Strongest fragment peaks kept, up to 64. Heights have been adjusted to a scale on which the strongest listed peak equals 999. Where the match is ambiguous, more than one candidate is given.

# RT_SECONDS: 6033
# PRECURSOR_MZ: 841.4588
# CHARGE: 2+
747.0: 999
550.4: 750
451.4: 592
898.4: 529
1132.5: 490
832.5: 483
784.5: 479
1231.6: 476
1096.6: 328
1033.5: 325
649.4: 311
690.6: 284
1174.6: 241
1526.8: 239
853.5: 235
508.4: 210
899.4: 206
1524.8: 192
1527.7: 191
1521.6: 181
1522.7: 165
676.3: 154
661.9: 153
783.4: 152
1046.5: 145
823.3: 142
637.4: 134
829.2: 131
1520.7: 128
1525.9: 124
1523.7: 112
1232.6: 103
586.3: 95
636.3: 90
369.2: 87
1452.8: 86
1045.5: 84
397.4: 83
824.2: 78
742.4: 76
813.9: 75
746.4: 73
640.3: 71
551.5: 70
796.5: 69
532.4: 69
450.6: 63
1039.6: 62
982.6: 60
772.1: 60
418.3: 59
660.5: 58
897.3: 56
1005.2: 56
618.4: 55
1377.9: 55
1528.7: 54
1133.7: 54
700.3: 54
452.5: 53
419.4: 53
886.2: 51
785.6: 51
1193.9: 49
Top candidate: (tmtpro)-PSFFDFEGK(tmtpro)
P(correct): 0.99
PTMs: a TMTpro tag on the N-terminus and a TMTpro tag on K9
Formula: C68[13C]14H118N12[15N]4O21
Share of listed intensity explained: 34%
Backbone bonds with an ion: 6 of 8
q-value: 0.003
Protein: Acyl-CoA-binding domain-containing protein 6 (ACBD6, Q9BR61)
Position in protein: 85-93
Organism: Homo sapiens
Measured neutral mass: 1680.903 Da
Marked peaks: {"y1 +K(tmtpro)": 451.4, "y2 +G": 508.4, "y3 +E": 637.4, "y4 +F": 784.5, "y6 +FD": 1046.5, "b3 +(tmtpro)-PSF": 636.3, "b4 +F": 783.4, "b5 +D": 898.4, "b6 +F": 1045.5, "b7 +E": 1174.6, "b8 +G": 1231.6, "b3-H2O": 618.4, "prec-H2O^2": 832.5, "y1 13C": 452.5, "y4 13C": 785.6, "b8 13C": 1232.6}

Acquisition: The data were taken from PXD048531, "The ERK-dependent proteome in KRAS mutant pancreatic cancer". Sample origin: Homo sapiens. The proteins had been digested by trypsin. Instrument: Orbitrap Fusion Lumos (fragmentation by CID). The fragment scans are low resolution (about ±0.5 m/z).